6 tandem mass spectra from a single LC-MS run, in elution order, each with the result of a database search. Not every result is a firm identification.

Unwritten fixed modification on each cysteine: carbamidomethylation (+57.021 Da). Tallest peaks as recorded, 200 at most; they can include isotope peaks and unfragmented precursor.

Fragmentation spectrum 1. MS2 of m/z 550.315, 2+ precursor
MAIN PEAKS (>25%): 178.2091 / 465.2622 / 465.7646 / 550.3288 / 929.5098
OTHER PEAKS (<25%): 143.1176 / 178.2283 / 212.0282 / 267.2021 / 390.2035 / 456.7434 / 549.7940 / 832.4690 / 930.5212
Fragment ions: 465.2622 -> y7++, 465.7646 -> y7++ iso1, 929.5098 -> y7, 832.4690 -> y6, 930.5212 -> y7 iso1, 143.1176 -> a2, 390.2035 -> y3, 456.7434 -> y7-NH3++
Call: VAPSLK(gg)SQR, probable, 90%
Mods: a diglycine remnant of ubiquitin on K6 | Taxon: Homo sapiens

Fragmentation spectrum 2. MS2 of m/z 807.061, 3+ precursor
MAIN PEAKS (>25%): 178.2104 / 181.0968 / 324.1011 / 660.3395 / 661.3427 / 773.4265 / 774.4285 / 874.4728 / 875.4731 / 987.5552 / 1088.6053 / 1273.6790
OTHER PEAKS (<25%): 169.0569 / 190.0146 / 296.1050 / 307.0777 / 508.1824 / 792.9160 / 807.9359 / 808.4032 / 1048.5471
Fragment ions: 874.4728 -> y7, 660.3395 -> y5, 773.4265 -> y6, 1088.6053 -> y9, 324.1011 -> b2, 987.5552 -> y8, 875.4731 -> y7 iso1, 1273.6790 -> y11, 661.3427 -> y5 iso1, 774.4285 -> y6 iso1, 1048.5471 -> y17++, 296.1050 -> a2, 508.1824 -> b4-H2O
Call: YCTTYQSK(gg)GQTLTLTQQQR, probable, 90%
Mods: a diglycine remnant of ubiquitin on K8 | Taxon: Homo sapiens

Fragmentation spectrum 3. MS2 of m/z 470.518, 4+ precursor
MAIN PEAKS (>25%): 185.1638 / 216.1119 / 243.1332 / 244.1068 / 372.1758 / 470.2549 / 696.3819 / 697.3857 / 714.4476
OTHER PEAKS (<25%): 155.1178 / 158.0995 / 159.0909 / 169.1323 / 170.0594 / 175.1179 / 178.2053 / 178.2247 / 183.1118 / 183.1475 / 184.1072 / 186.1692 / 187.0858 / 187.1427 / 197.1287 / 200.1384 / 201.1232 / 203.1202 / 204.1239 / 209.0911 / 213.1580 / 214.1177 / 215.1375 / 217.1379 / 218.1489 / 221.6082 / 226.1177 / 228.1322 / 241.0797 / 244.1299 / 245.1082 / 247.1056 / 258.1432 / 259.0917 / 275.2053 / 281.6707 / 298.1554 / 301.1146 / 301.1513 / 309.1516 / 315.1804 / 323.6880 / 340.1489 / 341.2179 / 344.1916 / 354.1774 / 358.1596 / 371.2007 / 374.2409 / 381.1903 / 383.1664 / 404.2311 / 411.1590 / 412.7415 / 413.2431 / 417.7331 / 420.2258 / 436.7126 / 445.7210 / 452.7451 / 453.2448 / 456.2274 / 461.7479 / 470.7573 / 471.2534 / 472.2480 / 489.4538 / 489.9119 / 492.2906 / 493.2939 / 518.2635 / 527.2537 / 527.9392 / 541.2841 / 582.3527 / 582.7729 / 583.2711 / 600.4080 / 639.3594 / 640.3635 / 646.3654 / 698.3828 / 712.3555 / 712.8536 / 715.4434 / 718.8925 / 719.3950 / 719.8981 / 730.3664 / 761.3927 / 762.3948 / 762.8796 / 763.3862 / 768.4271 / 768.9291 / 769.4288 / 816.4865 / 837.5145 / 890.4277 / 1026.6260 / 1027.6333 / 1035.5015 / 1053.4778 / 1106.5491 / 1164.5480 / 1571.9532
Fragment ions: 185.1638 -> a2, 200.1384 -> y2-H2O, 718.8925 -> y13++, 719.3950 -> y13++ iso1, 1026.6260 -> y9, 213.1580 -> b2, 768.4271 -> y14++, 1027.6333 -> y9 iso1, 218.1489 -> y2, 719.8981 -> y13++ iso2, 768.9291 -> y14++ iso1, 816.4865 -> y7, 769.4288 -> y14++ iso2, 201.1232 -> y2-NH3, 186.1692 -> a2 iso1
Call: VIMVTGDHPITAK(gg)AIAK, probable, 90%
Mods: a diglycine remnant of ubiquitin on K13

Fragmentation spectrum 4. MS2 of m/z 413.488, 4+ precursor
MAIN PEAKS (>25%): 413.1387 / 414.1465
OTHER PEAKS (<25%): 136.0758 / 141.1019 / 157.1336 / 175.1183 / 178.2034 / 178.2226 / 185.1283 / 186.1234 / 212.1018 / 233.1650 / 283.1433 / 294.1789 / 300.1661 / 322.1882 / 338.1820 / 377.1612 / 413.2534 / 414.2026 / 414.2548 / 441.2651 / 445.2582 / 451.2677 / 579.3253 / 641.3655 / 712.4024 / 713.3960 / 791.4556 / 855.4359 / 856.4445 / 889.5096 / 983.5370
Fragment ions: 855.4359 -> y7, 175.1183 -> y1, 338.1820 -> y2, 579.3253 -> y5, 451.2677 -> y3, 983.5370 -> y8, 856.4445 -> y7 iso1, 283.1433 -> b2-NH3, 300.1661 -> b2, 136.0758 -> Imm-Y
Call: K(gg)GLAAIKFEGAIYR, probable, 85%; else KGLAAIK(gg)FEGAIYR, unlikely, 15%
Mods: a diglycine remnant of ubiquitin on K1 | Taxon: Homo sapiens

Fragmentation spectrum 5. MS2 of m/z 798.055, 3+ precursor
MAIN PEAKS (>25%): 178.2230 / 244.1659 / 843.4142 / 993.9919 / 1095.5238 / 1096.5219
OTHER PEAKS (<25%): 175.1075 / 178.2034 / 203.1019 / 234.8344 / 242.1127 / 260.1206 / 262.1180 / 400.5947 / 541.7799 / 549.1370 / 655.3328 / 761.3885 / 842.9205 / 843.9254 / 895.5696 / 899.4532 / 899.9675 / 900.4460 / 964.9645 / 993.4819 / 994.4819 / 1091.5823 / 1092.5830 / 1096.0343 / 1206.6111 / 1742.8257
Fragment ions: 1095.5238 -> y18++, 993.9919 -> y16++ iso1, 244.1659 -> y2, 993.4819 -> y16++, 1206.6111 -> y9, 842.9205 -> y13++, 964.9645 -> y15++, 203.1019 -> b2, 1091.5823 -> y8, 1096.0343 -> y18++ iso1, 175.1075 -> a2, 242.1127 -> b3-H2O, 761.3885 -> y12++, 899.4532 -> y14++, 1092.5830 -> y8 iso1, 260.1206 -> b3, 262.1180 -> int(GFG)
Call: TTGFGMIYDSLDYAK(gg)KNEPK, possible, 50%; else TTGFGMIYDSLDYAKK(gg)NEPK, possible, 50%
Taxon: Homo sapiens

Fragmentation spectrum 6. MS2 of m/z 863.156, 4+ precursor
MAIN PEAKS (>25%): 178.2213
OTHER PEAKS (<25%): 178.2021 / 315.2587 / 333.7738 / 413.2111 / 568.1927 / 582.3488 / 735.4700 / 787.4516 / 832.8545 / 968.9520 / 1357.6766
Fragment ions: 1357.6766 -> y23++, 413.2111 -> y3
Call: DCTVEMPILK(gg)DVATVAFCDAQSTQEIHEK, possible, 55%; else none of these, possible, 45%

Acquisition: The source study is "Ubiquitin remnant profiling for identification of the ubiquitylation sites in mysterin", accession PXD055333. The sample comes from Homo sapiens. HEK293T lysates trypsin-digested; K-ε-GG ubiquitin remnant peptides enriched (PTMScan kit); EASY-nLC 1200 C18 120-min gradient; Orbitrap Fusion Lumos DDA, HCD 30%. Digestion: trypsin. These are HCD spectra acquired on Orbitrap Fusion Lumos.